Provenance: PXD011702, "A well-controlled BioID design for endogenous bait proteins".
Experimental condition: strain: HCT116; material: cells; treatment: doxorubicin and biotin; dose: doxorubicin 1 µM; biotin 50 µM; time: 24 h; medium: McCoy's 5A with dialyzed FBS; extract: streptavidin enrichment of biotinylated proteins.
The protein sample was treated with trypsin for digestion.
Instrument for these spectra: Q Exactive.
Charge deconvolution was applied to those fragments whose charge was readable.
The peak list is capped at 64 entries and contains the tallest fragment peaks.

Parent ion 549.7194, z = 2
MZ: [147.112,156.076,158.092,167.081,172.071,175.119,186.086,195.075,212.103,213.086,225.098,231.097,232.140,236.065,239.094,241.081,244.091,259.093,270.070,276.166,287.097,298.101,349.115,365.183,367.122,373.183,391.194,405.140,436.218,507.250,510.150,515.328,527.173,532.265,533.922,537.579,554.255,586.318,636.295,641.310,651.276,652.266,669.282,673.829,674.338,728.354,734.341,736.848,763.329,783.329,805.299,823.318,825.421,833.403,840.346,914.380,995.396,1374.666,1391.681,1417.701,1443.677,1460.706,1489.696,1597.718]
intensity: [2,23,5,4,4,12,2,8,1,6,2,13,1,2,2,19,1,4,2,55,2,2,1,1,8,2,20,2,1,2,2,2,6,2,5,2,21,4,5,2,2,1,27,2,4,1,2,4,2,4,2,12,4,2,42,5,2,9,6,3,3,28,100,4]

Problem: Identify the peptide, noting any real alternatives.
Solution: EEGNDYDTR
Reliability: 99%
Other candidates: none found

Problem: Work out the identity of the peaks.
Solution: 158.092 y1-17, 172.071 internal GN, 175.119 y1, 231.097 a2, 241.081 b2-18, 259.093 b2, 276.166 y2, 287.097 internal GND, 298.101 b3-18, 373.183 y3-18, 391.194 y3, 527.173 b5-18, 554.255 y4, 651.276 y5-18, 669.282 y5, 783.329 y6, 823.318 y7-17, 840.346 y7

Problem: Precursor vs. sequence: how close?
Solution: The m/z should be 549.7203 in theory, so the error is -1.7 ppm.

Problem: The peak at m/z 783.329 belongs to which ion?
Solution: At m/z 783.329 the ion is y6, which denotes the last 6 residues (NDYDTR), charge 1+.